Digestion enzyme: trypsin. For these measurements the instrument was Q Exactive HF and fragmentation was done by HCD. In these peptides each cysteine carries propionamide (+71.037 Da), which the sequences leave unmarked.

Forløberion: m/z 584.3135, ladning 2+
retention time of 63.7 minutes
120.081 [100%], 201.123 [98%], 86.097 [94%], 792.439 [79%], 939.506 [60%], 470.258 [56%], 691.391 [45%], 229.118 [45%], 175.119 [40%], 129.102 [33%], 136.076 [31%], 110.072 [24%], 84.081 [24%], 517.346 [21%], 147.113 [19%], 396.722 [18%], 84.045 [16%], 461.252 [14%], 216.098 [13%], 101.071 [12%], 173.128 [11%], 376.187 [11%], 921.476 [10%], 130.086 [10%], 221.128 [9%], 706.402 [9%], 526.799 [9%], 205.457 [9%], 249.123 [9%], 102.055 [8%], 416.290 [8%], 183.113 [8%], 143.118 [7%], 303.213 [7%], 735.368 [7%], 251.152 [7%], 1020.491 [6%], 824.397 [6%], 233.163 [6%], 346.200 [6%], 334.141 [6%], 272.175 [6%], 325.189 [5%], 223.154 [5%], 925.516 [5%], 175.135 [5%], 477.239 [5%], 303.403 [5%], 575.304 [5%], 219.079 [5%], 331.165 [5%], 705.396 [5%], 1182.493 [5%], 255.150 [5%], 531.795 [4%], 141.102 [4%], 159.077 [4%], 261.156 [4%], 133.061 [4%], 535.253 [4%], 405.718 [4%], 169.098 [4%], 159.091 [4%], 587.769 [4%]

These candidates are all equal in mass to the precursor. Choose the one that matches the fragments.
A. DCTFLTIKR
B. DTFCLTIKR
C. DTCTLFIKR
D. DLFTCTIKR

Candidate D: DLFTCTIKR.

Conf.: high
Matched peaks: {"imm K-17": 84.08, "imm L/I": 86.10, "imm F": 120.08, "y1": 175.12, "a2": 201.12, "int(FT-28)": 221.13, "b2": 229.12, "int(FT)": 249.12, "y2": 303.21, "y5^2+": 346.20, "b3": 376.19, "y6^2+": 396.72, "y7-18^2+": 461.25, "y7^2+": 470.26, "b4": 477.24, "y4": 517.35, "y8^2+": 526.80, "precursor-18^2+": 575.30, "y5": 691.39, "y6": 792.44, "y7": 939.51}